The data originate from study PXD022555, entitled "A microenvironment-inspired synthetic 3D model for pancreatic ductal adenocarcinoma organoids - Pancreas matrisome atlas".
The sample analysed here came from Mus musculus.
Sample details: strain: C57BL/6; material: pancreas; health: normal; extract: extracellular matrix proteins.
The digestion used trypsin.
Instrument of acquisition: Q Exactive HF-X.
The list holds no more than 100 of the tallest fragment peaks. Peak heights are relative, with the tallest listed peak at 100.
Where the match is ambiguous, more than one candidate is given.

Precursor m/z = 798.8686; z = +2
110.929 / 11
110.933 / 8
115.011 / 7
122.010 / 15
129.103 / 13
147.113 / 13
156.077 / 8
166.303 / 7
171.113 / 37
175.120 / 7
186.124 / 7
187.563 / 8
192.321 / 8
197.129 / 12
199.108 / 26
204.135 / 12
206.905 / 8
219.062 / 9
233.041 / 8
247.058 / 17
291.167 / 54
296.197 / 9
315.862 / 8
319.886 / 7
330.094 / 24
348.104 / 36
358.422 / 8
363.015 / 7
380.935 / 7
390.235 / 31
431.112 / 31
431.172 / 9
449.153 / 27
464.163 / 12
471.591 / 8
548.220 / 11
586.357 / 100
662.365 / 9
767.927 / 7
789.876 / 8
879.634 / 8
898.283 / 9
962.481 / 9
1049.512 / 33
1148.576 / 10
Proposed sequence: TPC(+45.99)TVSC(+45.99)NIPVVSGK
Posterior probability: 99%
PTMs: methylthio (MMTS) blocking on C3 and methylthio (MMTS) blocking on C7
Formula: C65H113N17O21S4
Calculated mass: 1595.7180 Da
Explained intensity: 69%
Bond coverage: 10 of 14
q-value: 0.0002
Source protein: Fibrinogen beta chain (Fgb, Q8K0E8)
Location: 215-229
Precursor neutral mass: 1595.723 Da
Peak assignments:
129.103	y1-H2O
147.113	y1
171.113	a2
186.124	y2-H2O
197.129	internal-PV
199.108	b2
204.135	y2
219.062	internal-PC(+45.99)-CO
247.058	internal-PC(+45.99)
291.167	y3
296.197	internal-PVV
330.094	b3-H2O
348.104	b3
390.235	y4
449.153	b4
464.163	internal-SC(+45.99)NI
548.220	b5
586.357	y6
962.481	y9
1049.512	y10
1148.576	y11